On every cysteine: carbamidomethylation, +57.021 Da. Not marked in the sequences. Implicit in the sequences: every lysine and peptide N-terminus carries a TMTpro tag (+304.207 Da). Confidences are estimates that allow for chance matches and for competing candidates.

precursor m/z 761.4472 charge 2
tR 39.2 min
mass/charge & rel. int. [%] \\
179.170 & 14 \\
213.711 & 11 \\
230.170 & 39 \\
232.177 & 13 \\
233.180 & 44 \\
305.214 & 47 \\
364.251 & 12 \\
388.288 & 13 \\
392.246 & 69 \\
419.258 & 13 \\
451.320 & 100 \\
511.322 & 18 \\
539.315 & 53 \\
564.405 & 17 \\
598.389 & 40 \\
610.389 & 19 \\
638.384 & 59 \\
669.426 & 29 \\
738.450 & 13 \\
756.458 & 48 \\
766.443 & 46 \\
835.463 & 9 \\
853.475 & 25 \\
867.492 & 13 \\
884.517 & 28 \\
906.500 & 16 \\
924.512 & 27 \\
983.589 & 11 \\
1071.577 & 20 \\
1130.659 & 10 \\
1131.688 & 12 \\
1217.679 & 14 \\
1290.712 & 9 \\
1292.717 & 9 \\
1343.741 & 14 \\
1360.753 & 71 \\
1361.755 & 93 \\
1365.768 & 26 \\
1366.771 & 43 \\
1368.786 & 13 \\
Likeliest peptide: SFVQSAFK
Estimated confidence: almost certain
Next best: none close
Modifications: only the fixed ones
Mass error: -3.3 ppm
Intensity explained: 60%
Source protein: Phosphopentomutase (PGM2, Q96G03)
Cleavage: one end was not made by the enzyme
Peak assignments: 451.320 -> y1 +K; 598.389 -> y2 +F; 669.426 -> y3 +A; 756.458 -> y4 +S; 884.517 -> y5 +Q; 983.589 -> y6 +V; 1130.659 -> y7 +F; 392.246 -> b1 +S; 539.315 -> b2 +F; 638.384 -> b3 +V; 766.443 -> b4 +Q; 853.475 -> b5 +S; 924.512 -> b6 +A; 1071.577 -> b7 +F; 738.450 -> y4-H2O; 867.492 -> y5-NH3; 835.463 -> b5-H2O; 906.500 -> b6-H2O; 364.251 -> a1; 511.322 -> a2; 610.389 -> a3; 305.214 -> intact tag

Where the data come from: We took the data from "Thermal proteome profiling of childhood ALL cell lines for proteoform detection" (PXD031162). Origin (species): Homo sapiens. Conditions of this sample: material: cells; health: childhood B cell precursor acute lymphoblastic leukemia; extract: soluble protein after heat treatment; fraction: 56. The digest was prepared with trypsin. Spectra were acquired by HCD fragmentation; the instrument was Q Exactive HF.